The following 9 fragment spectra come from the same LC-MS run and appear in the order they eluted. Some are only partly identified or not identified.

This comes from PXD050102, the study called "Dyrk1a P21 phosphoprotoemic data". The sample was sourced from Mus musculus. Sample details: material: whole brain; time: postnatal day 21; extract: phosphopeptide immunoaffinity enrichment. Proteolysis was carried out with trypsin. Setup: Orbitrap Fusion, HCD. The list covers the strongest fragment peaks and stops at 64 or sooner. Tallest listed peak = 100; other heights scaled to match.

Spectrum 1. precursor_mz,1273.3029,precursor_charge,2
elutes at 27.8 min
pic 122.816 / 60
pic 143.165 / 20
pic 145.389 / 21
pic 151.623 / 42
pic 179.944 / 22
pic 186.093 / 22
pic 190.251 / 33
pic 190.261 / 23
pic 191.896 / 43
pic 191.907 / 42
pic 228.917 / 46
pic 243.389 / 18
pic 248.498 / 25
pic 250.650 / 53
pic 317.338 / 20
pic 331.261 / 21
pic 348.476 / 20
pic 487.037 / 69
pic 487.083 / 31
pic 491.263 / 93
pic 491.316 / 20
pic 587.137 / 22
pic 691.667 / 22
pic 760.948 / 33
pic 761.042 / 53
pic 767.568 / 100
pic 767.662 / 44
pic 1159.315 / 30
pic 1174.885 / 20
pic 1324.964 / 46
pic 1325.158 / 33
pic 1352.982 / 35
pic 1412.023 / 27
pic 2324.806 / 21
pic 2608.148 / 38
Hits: none found

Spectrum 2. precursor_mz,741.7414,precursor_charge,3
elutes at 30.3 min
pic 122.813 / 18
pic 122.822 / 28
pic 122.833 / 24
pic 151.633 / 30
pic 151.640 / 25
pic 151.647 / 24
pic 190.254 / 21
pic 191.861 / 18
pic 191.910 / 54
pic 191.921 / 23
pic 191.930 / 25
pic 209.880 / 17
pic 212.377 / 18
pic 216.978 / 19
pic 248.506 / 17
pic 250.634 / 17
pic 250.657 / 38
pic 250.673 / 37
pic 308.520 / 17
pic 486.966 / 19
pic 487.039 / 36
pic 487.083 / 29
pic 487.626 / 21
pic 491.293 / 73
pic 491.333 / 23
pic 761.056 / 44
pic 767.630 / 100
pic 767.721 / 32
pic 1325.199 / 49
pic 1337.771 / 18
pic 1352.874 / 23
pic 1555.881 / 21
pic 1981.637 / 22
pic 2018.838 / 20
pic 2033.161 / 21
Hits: unassigned

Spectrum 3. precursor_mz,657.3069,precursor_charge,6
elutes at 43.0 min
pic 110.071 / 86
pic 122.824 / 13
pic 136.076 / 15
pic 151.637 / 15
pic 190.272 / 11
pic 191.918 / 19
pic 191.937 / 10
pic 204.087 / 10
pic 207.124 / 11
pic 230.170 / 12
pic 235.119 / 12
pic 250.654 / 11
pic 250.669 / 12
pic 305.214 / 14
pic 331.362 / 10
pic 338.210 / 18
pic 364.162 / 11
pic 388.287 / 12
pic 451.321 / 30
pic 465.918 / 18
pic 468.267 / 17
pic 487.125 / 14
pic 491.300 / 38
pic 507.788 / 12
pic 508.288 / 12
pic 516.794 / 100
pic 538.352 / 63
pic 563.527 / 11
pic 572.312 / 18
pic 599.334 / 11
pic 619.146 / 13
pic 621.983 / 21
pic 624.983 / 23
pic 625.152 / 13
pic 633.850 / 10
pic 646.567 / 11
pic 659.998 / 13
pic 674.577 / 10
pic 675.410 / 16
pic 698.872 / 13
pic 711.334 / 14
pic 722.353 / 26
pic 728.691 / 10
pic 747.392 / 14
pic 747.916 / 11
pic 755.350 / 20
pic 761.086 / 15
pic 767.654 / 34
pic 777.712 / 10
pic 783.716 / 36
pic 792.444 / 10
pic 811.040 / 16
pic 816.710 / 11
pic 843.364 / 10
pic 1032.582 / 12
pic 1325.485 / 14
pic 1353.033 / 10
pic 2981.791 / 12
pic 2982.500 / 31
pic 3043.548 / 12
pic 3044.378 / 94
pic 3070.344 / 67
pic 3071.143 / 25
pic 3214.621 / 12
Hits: no peptide assigned

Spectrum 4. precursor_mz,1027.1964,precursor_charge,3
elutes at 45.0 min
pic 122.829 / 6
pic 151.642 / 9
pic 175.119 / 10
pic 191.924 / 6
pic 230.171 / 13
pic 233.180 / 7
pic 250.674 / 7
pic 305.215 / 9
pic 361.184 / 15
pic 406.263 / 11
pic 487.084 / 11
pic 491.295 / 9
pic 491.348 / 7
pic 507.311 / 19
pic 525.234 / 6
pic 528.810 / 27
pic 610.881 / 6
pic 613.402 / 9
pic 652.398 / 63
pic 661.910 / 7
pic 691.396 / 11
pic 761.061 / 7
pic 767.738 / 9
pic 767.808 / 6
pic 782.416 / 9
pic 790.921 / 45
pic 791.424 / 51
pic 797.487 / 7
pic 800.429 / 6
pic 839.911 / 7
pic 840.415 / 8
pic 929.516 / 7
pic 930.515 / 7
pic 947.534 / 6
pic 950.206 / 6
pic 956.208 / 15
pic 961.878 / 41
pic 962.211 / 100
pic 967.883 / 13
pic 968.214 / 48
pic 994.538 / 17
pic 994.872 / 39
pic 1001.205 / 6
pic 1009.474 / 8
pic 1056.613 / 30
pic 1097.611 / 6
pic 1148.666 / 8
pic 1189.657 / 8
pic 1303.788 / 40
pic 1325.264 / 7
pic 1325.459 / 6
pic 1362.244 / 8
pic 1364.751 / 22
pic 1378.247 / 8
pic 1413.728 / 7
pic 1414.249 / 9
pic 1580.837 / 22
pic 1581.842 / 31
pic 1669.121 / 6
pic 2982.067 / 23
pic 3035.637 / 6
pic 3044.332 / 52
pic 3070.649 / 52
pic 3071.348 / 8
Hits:
1. (+304.21)-TTPSPK(+304.21)T(+79.97)PPGSGEPPK(+304.21)S(+79.97)GER [90%]
Backbone bonds with an ion: 7 of 19; Taxon: Mus musculus
Assigned peaks: b7-H3PO4++ at 652.398, y13-H3PO4++ 13C at 791.424, y13-H3PO4++ at 790.921, b7-H3PO4 at 1303.788, precursor-H3PO4+++ 13C at 994.872, y13-H3PO4 13C at 1581.842, y7-H3PO4 at 1056.613, y7-H3PO4++ at 528.810, y13-H3PO4 at 1580.837, b2 at 507.311, precursor-H3PO4+++ at 994.538, y3 at 361.184, b4 at 691.396, b1 at 406.263, y1 at 175.119, tag ion at 305.215, y13++ 13C at 840.415, y13++ at 839.911, int. PPGSGE at 525.234, b6++ at 610.881

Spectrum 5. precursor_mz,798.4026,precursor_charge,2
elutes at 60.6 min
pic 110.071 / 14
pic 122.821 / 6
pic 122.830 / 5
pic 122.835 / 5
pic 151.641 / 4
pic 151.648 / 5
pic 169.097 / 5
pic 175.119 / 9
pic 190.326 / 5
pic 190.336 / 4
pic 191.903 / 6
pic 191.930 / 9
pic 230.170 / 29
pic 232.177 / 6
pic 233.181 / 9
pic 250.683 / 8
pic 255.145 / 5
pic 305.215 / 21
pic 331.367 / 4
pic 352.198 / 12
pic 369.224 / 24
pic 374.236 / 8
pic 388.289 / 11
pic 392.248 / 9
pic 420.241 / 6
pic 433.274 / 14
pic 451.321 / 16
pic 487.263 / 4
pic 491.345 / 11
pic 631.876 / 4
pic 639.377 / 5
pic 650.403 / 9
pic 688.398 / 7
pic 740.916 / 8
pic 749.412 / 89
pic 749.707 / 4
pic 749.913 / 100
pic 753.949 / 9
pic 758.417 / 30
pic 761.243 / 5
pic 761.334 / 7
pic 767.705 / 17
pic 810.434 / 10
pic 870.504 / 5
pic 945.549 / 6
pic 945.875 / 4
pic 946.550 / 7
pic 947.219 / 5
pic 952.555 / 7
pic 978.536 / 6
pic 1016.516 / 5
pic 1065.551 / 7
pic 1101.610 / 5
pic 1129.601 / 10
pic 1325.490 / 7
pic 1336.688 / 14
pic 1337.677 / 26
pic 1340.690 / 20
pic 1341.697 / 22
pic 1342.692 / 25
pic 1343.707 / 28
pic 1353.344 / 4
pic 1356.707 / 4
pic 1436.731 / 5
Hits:
1. (+304.21)-QSVS(+79.97)C(+57.02)PALPPR [85%]
2. (+304.21)-QS(+79.97)VSC(+57.02)PALPPR [15%]
Backbone bonds with an ion: 5 of 10; Taxon: Mus musculus
Assigned peaks, taking the likeliest candidate: precursor-H3PO4++ 13C at 749.913, precursor-H3PO4++ at 749.412, y3 at 369.224, tag ion at 305.215, b1 at 433.274, y3-NH3 at 352.198, b8-H3PO4 at 1129.601, y7 at 810.434, y1 at 175.119, y6 at 650.403, b4-H3PO4 at 688.398, y10-H3PO4 at 1065.551, b7-H3PO4 at 1016.516, y2-NH3 at 255.145

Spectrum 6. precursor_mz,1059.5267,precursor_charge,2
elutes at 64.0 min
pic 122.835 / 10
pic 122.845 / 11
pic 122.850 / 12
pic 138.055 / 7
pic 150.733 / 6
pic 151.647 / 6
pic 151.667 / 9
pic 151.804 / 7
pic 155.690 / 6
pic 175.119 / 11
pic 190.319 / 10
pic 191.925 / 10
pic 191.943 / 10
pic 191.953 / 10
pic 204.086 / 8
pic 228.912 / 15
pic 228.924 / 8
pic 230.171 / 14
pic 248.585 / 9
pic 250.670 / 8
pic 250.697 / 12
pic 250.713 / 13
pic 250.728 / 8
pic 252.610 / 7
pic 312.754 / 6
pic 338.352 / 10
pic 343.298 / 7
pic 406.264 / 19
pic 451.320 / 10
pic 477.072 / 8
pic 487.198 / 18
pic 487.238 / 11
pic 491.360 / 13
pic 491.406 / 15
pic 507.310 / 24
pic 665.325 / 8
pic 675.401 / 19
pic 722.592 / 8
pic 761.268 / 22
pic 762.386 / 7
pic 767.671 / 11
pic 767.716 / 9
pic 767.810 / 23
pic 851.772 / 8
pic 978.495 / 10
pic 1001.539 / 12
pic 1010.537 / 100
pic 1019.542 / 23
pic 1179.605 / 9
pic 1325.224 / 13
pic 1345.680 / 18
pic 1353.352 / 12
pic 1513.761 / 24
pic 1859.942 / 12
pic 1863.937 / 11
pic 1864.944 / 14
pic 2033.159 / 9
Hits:
1. (+304.21)-TTPAPS(+79.97)TNSVLSTSTNR [80%]
2. another sequence or form [20%]
Assigned peaks: precursor-H3PO4++ at 1010.537, y15-H3PO4 at 1513.761, b2 at 507.310, b4 at 675.401, b1 at 406.264, y13-H3PO4 at 1345.680, y1 at 175.119, y11 at 1179.605, y6 at 665.325

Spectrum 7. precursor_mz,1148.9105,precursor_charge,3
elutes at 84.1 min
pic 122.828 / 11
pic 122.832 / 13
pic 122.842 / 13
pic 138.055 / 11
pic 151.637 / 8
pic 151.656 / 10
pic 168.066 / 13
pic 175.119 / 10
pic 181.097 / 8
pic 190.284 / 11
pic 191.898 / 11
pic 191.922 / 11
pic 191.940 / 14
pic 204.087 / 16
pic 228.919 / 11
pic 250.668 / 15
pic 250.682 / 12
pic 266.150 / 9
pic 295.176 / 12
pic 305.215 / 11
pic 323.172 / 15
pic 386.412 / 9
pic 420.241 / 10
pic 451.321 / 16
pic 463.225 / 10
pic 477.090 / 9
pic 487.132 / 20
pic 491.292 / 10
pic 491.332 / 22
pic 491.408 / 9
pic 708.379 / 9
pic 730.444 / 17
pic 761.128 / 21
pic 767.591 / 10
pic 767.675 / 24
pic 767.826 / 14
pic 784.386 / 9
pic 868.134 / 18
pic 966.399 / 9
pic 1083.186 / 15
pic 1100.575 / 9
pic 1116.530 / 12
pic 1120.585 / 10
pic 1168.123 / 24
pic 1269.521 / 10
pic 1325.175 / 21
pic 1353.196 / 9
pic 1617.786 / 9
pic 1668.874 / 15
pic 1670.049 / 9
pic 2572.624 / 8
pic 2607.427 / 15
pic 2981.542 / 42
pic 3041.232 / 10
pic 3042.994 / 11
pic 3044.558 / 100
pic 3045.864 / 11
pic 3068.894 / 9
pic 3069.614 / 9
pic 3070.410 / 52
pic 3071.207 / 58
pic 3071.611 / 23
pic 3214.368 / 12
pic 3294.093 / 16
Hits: not identified

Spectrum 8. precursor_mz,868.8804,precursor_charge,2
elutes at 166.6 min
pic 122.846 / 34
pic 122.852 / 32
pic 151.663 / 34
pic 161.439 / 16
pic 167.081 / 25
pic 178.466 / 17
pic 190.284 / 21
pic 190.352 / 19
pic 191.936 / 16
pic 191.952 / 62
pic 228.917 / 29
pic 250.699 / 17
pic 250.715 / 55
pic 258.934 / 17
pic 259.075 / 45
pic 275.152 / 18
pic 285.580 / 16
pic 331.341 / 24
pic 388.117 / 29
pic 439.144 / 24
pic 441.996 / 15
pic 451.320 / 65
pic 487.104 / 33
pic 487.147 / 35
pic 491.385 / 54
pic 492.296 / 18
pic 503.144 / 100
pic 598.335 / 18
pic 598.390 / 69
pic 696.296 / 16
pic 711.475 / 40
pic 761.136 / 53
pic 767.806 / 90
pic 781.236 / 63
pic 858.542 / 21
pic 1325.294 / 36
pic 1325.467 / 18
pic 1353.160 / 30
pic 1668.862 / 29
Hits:
1. (+42.01)-S(+79.97)M(+15.99)EDYDFLFK(+304.21) [99%]
Backbone bonds with an ion: 4 of 9; Taxon: Mus musculus
Assigned peaks: b4-H3PO4 at 503.144, y2 at 598.390, y1 at 451.320, b6-H3PO4 at 781.236, b2-H3PO4 at 259.075, y3 at 711.475, b3-H3PO4 at 388.117, y4 at 858.542

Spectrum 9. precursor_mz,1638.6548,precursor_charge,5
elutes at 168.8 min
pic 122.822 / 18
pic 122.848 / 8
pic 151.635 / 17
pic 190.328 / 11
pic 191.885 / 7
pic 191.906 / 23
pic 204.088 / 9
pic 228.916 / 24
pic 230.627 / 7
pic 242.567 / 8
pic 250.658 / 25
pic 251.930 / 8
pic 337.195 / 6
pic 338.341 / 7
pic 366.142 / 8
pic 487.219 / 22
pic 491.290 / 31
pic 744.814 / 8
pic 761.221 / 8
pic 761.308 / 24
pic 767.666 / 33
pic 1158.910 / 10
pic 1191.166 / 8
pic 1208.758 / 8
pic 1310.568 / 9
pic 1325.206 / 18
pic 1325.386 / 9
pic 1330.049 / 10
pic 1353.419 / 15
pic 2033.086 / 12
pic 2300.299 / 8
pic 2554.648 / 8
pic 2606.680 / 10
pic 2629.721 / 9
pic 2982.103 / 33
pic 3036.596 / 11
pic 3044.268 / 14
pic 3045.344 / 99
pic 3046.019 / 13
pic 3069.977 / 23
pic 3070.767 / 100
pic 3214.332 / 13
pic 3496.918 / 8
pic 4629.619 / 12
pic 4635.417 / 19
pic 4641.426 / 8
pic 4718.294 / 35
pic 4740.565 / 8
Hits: no reliable match